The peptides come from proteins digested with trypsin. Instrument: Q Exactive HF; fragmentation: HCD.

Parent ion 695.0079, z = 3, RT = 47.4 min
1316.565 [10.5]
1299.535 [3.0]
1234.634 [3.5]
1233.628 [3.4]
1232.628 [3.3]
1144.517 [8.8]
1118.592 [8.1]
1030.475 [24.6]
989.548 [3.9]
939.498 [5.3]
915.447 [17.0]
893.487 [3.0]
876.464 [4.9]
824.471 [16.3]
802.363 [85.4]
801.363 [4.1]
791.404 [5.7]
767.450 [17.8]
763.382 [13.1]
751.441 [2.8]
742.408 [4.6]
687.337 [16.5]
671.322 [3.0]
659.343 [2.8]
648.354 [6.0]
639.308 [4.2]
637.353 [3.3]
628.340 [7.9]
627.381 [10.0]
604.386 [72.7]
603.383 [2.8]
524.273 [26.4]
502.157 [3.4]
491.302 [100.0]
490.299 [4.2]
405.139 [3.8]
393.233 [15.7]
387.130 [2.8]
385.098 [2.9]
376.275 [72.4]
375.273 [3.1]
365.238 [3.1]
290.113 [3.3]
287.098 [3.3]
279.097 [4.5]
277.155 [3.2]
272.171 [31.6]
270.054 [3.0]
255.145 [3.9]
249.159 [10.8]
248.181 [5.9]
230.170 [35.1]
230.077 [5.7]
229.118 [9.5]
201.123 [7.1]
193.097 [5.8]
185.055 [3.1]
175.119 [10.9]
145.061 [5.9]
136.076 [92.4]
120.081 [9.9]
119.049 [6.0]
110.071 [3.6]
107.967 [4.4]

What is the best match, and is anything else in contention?
1) [TMT6plex]-YMYDIDNN[Deamidated]GYLDK[TMT6plex] (confidence 0.99)

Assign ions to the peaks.
- y1, 376.28
- y2, 491.30
- y3, 604.39
- y4, 767.45
- y5, 824.47
- y6, 939.50
- b1, 393.23
- b2, 524.27
- b3, 687.34
- b4, 802.36
- b5, 915.45
- b6, 1030.48
- b7, 1144.52
- b9, 1316.57
- b9-NH3, 1299.54
- a1, 365.24
- a3, 659.34
- int. DI-CO, 201.12
- int. DI, 229.12
- int. DN, 230.08
- int. YL-CO, 249.16
- int. YL, 277.16
- int. YD, 279.10
- int. NN[Deamidated]G, 287.10
- imm Y, 136.08
- tag ion, 230.17

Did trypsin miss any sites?
No site was missed.

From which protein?
Sarcoplasmic calcium-binding protein variant c (SCPc, A0A0B5JJZ2), residues 15 to 27 (shared; other genes: 2).

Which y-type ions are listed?
y1, y2, y3, y4, y5 and y6.